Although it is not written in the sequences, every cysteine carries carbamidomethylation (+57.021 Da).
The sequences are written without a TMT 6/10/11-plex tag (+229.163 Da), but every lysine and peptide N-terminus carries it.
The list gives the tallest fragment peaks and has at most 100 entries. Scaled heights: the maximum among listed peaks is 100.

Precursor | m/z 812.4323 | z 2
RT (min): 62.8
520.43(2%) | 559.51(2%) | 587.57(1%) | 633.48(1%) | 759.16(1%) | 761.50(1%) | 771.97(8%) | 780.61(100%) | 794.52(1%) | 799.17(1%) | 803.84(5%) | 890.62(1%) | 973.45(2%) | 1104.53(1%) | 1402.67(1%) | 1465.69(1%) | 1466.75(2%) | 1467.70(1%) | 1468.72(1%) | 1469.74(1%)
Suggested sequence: NGWM[Oxidation]EQISGK
Posterior probability: 90%
Lower-ranked matches: n/a
PTMs: oxidation on M4
Formula: C65[13C]8H116N16[15N]2O21S
Calculated monoisotopic mass: 1622.8492 Da
Error: +0.5 ppm
Explained intensity: 3%
Bond coverage: 2 of 9
Source protein: Heterochromatin protein 1-binding protein 3 (HP1BP3, Q5SSJ5)
Protein positions: 394-403
Taxon: Homo sapiens
Peaks accounted for: [(520.43, "y(3)"), (633.48, "y(4)")]

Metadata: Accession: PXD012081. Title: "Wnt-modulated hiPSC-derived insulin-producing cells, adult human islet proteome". Source species: Homo sapiens. Conditions of this sample: run type: fraction series; material: hiPSC-derived pancreatic endocrine cells and adult pancreatic islets (mixed in TMT pool); extract: basic pH reversed-phase peptide fraction. Digested with trypsin. Instrument and fragmentation method: Orbitrap Fusion, CID. Expect fragment mass errors of up to 0.5 m/z.